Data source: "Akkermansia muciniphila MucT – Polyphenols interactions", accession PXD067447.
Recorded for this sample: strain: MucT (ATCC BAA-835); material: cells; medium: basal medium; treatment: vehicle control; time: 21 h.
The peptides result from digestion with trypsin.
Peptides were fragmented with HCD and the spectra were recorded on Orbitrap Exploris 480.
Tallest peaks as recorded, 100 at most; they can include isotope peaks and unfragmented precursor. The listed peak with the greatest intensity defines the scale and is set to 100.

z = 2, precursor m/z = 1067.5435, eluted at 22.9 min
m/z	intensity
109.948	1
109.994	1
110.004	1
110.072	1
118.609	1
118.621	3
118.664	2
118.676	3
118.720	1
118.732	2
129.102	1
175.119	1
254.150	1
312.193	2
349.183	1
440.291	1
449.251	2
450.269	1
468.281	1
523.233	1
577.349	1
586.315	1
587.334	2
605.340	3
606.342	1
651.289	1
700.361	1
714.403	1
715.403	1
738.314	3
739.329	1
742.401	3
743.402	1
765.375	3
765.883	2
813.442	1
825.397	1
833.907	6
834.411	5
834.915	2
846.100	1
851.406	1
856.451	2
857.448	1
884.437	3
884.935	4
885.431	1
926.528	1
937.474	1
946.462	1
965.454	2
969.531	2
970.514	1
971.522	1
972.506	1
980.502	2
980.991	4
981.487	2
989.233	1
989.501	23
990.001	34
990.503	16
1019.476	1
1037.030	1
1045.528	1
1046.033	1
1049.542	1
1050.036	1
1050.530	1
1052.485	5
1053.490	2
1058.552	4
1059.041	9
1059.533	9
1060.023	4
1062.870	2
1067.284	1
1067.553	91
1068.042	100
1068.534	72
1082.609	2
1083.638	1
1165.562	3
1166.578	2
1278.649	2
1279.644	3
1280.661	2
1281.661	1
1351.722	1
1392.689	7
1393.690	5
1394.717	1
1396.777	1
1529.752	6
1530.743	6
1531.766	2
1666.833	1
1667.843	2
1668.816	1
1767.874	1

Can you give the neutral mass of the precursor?
Computed: 2133.072 Da. Method: (m/z − 1.00728) × 2.

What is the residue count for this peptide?
It contains 19 residues.

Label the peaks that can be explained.
y1 175.12, y3 349.18, y4 523.23, y5 651.29, y6 738.31, y7 851.41, y8 965.45, y9 1052.49, y10 1165.56, y11 1278.65, y12 1392.69, y13 1529.75, y13 2+ 765.38, y14 1666.83, y14 2+ 833.91, y15 1767.87, y15 2+ 884.44, y17 2+ 989.50, b3 254.15, b5 468.28, b6 605.34, b7 742.40, b8 856.45, b9 969.53, b10 1082.61, b13 1396.78, b18 2+ 980.50, y14-NH3 2+ 825.40, y17-NH3 2+ 980.99, b5-H2O 450.27, b6-H2O 587.33, b16-NH3 2+ 884.94, a2 129.10, a6 577.35, a7 714.40, parent-H2O 2+ 1058.55, parent-NH3 2+ 1059.04, parent 2+ 1067.55, int(PLT) 312.19, int(PLTH) 449.25, int(PLTHH) 586.32, H immonium 110.07, b6 isotope 606.34, a7 isotope 715.40, b7 isotope 743.40, y13 2+ isotope 765.88, y14 2+ isotope 834.41, y14 2+ 2nd isotope 834.92, b8 isotope 857.45, b16-NH3 2+ isotope 885.43, y17-NH3 2+ isotope 981.49, y17 2+ isotope 990.00, y17 2+ 2nd isotope 990.50, y9 isotope 1053.49, y11 isotope 1279.64, y12 isotope 1393.69, y13 isotope 1530.74, y14 isotope 1667.84

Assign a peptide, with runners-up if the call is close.
1) GVPLTHHNLLSNISQC(pam)SSR - 90%

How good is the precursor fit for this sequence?
Computed m/z 1067.5447, giving -1.2 ppm error.

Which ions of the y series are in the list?
y1, y3, y4, y5, y6, y7, y8, y9, y10, y11, y12, y13, y14, y15 and y17.

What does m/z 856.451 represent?
m/z 856.451 is labelled b8, which refers to the first 8 residues (GVPLTHHN), charge 1+.

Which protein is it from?
AMP-dependent synthetase and ligase (Amuc_1720, B2UMI2), residues 364 to 382.